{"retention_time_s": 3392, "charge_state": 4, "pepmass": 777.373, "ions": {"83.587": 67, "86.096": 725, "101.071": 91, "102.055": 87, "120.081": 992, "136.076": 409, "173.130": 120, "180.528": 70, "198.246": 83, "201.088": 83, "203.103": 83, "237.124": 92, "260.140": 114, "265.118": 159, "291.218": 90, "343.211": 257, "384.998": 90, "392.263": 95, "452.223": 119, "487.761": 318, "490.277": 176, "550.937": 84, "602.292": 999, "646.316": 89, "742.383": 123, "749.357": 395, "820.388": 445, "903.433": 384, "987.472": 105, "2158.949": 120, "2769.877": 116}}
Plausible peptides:
* (+144.10)-DLNDFATVNATYEAFFTEHNATFPAR (uncertain)
Neutral mass: 3105.463 Da
Matched peaks: 86.096: immonium L/I, 102.055: immonium E, 120.081: immonium F, 136.076: immonium Y, 201.088: internal EA, 237.124: internal TY-28, 260.140: b1, 265.118: internal TY, 343.211: y3, 490.277: y4, 602.292: b4, 749.357: b5, 820.388: b6, 903.433: b7-18

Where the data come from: The sample: organism: Helicobacter pylori. The peptides come from proteins digested with trypsin.